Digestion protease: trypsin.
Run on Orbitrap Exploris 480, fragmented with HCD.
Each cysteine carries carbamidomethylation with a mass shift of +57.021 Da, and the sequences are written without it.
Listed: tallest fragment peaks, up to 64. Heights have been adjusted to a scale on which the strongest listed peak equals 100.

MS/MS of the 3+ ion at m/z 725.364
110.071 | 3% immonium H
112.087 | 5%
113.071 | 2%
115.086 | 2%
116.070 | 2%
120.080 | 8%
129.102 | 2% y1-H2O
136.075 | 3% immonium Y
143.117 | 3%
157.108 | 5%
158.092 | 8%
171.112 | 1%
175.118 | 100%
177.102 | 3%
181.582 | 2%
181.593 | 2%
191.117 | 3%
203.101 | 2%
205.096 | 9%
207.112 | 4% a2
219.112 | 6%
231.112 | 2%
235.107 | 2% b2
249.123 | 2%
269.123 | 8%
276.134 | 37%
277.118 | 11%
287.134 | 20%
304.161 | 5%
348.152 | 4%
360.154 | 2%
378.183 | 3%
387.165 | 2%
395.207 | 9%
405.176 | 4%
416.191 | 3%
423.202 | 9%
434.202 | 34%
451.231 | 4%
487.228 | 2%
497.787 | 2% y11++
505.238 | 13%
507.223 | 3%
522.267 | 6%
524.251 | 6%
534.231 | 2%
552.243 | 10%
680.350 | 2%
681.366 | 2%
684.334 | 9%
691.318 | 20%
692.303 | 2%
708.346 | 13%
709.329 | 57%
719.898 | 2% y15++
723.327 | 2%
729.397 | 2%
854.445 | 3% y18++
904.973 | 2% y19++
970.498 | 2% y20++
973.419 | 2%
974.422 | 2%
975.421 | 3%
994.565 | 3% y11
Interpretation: AYMTGPDHGIHPLAN[Ammonia-loss]GGGKGLK, 30%; something else, 70%